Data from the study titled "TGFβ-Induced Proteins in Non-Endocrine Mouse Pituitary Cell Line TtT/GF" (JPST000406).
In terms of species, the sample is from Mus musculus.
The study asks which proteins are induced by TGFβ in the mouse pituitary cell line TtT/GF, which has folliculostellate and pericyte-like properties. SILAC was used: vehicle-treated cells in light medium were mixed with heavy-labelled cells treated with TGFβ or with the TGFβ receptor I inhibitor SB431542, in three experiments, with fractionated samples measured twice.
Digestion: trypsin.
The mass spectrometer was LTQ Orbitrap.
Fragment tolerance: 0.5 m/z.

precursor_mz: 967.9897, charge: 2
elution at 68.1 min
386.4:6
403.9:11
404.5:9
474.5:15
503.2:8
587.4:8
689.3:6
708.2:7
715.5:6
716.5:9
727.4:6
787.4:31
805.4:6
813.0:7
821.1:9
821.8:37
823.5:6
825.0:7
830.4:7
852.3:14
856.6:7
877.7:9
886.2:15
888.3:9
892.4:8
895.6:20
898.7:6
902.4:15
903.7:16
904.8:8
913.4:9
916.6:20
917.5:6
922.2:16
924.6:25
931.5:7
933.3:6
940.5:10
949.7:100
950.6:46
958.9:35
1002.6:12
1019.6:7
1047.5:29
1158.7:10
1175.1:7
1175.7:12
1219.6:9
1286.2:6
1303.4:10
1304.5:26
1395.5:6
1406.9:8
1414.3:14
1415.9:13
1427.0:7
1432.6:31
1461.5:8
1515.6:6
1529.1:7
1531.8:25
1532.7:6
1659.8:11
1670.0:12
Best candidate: FQQVQEQMEAEIAHLK(+6) [0.99]
Chemical formula: C78[13C]6H133N23O27S
Calculated mass: 1933.9663 Da
Cleavages seen: 11 of 15
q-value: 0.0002
Protein match: Kinectin (Ktn1, Q61595)
Position in protein: 411-426
Protein's organism: Mus musculus
Stretches of unproven order: F1-Q2, A13-K16
Ion assignments: 474.5 y4, 503.2 b4, 587.4 y5, 716.5 y6, 787.4 y7, 821.8 y14-18^2, 830.4 y14^2, 888.3 b7, 898.7 y8-18, 916.6 y8, 917.5 y8 13C, 958.9 precursor-18^2, 1019.6 b8, 1047.5 y9, 1158.7 y10-17, 1175.7 y10, 1219.6 b10, 1304.5 y11, 1432.6 y12, 1461.5 b12, 1515.6 b13-17, 1531.8 y13, 1659.8 y14